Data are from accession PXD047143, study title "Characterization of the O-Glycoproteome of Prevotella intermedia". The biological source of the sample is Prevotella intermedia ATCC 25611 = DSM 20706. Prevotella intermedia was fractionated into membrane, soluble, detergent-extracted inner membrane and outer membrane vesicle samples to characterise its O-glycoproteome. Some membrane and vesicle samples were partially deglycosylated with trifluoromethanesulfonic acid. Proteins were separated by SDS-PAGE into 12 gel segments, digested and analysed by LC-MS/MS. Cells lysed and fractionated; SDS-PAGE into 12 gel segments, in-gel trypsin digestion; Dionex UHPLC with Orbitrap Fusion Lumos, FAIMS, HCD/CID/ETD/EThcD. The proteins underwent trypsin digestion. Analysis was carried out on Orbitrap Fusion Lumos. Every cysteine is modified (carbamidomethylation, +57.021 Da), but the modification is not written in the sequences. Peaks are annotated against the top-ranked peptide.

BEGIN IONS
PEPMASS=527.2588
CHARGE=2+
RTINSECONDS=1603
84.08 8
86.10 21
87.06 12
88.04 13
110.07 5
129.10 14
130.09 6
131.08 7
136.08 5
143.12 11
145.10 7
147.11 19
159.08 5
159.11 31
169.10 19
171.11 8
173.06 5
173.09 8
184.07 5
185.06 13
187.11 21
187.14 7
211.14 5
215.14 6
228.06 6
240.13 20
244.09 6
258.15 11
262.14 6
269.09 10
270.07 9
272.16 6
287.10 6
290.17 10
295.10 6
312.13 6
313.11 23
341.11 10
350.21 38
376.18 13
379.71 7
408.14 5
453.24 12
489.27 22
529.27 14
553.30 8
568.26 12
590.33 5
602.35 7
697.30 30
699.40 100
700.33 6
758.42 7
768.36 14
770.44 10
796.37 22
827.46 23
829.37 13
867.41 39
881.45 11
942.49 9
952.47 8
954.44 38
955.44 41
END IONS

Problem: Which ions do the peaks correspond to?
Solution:
* 84.08 = imm(K-NH3)
* 88.04 = imm(D)
* 129.10 = y1-H2O+
* 130.09 = y1-NH3+
* 136.08 = imm(Y)
* 147.11 = y1+
* 159.11 = a2+
* 169.10 = b2-H2O+
* 187.11 = b2+
* 240.13 = b3-H2O+
* 258.15 = b3+
* 272.16 = y2-H2O+
* 290.17 = y2+
* 408.14 = int. EDY
* 453.24 = y3+
* 568.26 = y4+
* 697.30 = y5+
* 796.37 = y6+
* 867.41 = y7+
* 954.44 = y8+
* 955.44 = y8+ 13C

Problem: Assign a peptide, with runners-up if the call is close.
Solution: VSAVEDYE[Methyl]K (good, 90%)

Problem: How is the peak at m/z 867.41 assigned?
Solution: Peak at m/z 867.41, assigned y7+: the last 7 residues (AVEDYEK), charge 1+.

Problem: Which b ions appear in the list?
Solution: b2 and b3.

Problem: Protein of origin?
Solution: BACON domain-containing protein (PIOMA14_I_1839, A0A0S3ULN6), residues 366 to 374 (other genes whose proteins hold it: 13).